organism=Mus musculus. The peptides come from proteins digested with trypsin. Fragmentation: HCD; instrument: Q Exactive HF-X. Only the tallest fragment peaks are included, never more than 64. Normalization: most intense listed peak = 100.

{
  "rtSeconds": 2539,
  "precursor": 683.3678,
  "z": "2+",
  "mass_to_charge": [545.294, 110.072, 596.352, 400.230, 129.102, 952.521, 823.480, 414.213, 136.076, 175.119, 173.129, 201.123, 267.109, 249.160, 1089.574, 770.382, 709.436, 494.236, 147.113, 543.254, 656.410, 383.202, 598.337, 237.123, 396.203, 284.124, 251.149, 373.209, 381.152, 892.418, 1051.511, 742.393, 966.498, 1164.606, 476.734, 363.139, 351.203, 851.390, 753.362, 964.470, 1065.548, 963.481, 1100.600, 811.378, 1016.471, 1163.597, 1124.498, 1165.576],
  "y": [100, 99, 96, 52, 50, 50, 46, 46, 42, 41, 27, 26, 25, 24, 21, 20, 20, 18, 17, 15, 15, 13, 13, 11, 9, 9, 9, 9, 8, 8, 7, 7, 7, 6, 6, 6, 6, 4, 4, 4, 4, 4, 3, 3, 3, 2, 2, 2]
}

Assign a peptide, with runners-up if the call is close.
1. YLHENLPVPQR (0.99)

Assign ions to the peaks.
- H immonium, 110.072
- Y immonium, 136.076
- y1, 175.119
- a2, 249.160
- internal LH, 251.149
- internal HE, 267.109
- internal HEN-H2O, 363.139
- internal HEN, 381.152
- y3-NH3, 383.202
- b3-H2O, 396.203
- y3, 400.230
- b3, 414.213
- internal LHEN, 494.236
- b4, 543.254
- y9^2, 545.294
- y5, 596.352
- y6, 709.436
- b6-NH3, 753.362
- b6, 770.382
- y7, 823.480
- y8, 952.521
- b8, 966.498
- y9, 1089.574